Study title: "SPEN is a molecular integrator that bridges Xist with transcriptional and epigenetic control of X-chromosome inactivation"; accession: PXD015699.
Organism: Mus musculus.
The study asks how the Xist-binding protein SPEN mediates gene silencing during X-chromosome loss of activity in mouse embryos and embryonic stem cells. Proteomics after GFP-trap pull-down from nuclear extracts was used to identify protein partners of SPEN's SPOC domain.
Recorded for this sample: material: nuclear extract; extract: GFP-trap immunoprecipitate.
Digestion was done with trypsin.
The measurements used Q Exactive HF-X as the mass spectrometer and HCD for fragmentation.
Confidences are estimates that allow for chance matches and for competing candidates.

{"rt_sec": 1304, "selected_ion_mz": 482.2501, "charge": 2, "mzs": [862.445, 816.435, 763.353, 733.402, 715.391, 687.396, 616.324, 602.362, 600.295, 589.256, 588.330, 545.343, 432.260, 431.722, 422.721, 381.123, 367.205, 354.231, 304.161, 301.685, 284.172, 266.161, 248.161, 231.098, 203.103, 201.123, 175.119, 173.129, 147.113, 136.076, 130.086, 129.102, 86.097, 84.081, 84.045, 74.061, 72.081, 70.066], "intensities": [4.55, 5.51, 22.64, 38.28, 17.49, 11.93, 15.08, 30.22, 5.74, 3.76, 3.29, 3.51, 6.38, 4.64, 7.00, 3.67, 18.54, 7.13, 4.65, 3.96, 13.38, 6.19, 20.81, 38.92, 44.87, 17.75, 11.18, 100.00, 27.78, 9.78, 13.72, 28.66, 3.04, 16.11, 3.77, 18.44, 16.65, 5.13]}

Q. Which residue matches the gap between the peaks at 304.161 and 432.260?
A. Observed 128.099, residue mass 128.095, matched to lysine (K).

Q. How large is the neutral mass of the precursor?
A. A neutral mass of 962.486 Da follows from (m/z − 1.00728) × 2.

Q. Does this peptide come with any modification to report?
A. Nope.

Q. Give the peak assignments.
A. 74.061: a1; 84.045: imm(E-18); 84.081: imm(K-17); 86.097: imm(L/I); 175.119: y1; 203.103: a2; 231.098: b2; 301.685: y5^2; 304.161: y2; 367.205: y6^2; 422.721: y7-18^2; 431.722: y7^2; 432.260: y3; 545.343: y4; 602.362: y5; 715.391: y6-18; 733.402: y6; 862.445: y7

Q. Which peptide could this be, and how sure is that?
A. {"TEMGLKER": 0.99}

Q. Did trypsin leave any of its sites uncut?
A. Yes, 1; the enzyme did not cut after K6.